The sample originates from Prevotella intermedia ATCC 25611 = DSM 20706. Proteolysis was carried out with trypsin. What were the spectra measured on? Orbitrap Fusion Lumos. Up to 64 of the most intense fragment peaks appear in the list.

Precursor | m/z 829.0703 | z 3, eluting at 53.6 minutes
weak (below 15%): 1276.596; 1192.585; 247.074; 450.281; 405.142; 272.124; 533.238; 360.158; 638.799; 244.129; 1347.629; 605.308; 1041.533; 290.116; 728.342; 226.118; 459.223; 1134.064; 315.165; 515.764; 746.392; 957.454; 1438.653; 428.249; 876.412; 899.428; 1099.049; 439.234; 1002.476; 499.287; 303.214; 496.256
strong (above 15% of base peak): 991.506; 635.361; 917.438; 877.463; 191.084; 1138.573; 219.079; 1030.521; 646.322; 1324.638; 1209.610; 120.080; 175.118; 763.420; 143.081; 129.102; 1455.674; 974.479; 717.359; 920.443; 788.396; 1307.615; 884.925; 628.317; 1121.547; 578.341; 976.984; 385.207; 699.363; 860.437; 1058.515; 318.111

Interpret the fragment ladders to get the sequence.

The precursor ion at m/z 829.0703 carries charge 3+, so its neutral mass is 2484.189 Da.

y series | from C-terminus | start H2O + H+ (19.018):
y1 175.118: +156.100 = R
y2 303.214: +128.096 = K
y3 450.281: +147.067 = F
y(n) 578.341: +128.060 = a gap (could be Q, or A + G, in either order)
y(n) 635.361: +57.020 = G
y(n) 763.420: +128.059 = Q
y(n) 877.463: +114.043 = N
y(n) 991.506: +114.043 = N
y(n) 1138.573: +147.067 = F
y(n) 1209.610: +71.037 = A
y(n) 1324.638: +115.028 = D
y(n) 1455.674: +131.036 = M
From the last y ion to the intact peptide (MH+): 1029.52 = unidentified residues

The b series goes from the N-terminus, and its starting value is a proton (1.007):
b2 219.079: +218.072 = a gap (could be A + M(+15.99), or M + S, in either order)
b3 290.116: +71.037 = A
b4 405.142: +115.026 = D
b5 533.238: +128.096 = K
b6 646.322: +113.084 = L/I
b7 717.359: +71.037 = A
b8 788.396: +71.037 = A
b9 917.438: +129.042 = E
b10 1030.521: +113.083 = L/I
b12 1276.596: +246.075 = a gap (could be D + M, in either order)
b13 1347.629: +71.033 = A

These singly charged ions give only part of the sequence: [gap 218.072]ADKLAAELMDAFNNQG[gap 128.060]FKR. I and L are not distinguished.

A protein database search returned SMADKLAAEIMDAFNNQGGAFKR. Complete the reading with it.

- SM: calculated 218.073, observed 218.072
- GA: calculated 128.059, observed 128.060
Its calculated mass is 2484.189 Da, and the precursor gives 2484.189.

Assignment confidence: confident, 99%
Explained peaks:
imm. F 120.080
internal AA 143.081
y1 175.118
a2 191.084
b2 219.079
internal DK 244.129
internal MD 247.074
internal AAE 272.124
b3 290.116
y2 303.214
internal ADK 315.165
internal MAD 318.111
internal IMD 360.158
internal LAAE 385.207
b4 405.142
internal ADKL 428.249
y8 2+ 439.234
y3 450.281
b9 2+ 459.223
y9 2+ 496.256
b10 2+ 515.764
b5 533.238
y5 578.341
y11 2+ 605.308
b6-H2O 628.317
y6 635.361
b12 2+ 638.799
b6 646.322
b7 717.359
y13 2+ 728.342
y7-NH3 746.392
y7 763.420
b8 788.396
y8-NH3 860.437
y16-NH3 2+ 876.412
y8 877.463
y16 2+ 884.925
b9-H2O 899.428
b9 917.438
y17 2+ 920.443
y9-NH3 974.479
y18 2+ 976.984
y9 991.506
b10 1030.521
y10-NH3 1121.547
y21 2+ 1134.064
y10 1138.573
y11-NH3 1192.585
y11 1209.610
b12 1276.596
y12-NH3 1307.615
y12 1324.638
b13 1347.629
y13-NH3 1438.653
y13 1455.674